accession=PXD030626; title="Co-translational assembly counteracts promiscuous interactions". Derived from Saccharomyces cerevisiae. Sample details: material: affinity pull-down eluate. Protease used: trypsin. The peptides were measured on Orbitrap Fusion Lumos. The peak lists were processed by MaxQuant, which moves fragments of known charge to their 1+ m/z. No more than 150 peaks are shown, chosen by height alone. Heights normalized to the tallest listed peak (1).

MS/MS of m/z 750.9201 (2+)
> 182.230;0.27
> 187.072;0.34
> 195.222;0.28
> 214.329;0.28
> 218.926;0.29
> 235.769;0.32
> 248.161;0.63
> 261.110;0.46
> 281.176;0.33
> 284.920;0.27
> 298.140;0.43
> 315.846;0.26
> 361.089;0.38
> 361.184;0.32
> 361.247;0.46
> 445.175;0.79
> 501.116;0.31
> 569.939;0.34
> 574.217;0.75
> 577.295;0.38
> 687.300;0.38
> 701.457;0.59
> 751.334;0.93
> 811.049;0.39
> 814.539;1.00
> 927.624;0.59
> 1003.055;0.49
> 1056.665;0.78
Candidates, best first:
#1 [Gln->pyro-Glu]-QSVM[Oxidation]ELINLIITK (confident, 99%)
PTMs: cyclisation to pyroglutamate on the N-terminus and oxidation on M4; Elemental formula: C67H117N15O21S; Share of listed intensity explained: 49%; Cleavages seen: 7 of 12; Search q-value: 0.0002; Organism: Saccharomyces cerevisiae
Ions assigned: 814.54 -> y7, 445.18 -> b4, 1056.67 -> y9, 574.22 -> b5, 248.16 -> y2, 927.62 -> y8, 701.46 -> y6, 361.25 -> y3, 298.14 -> b3, 687.30 -> b6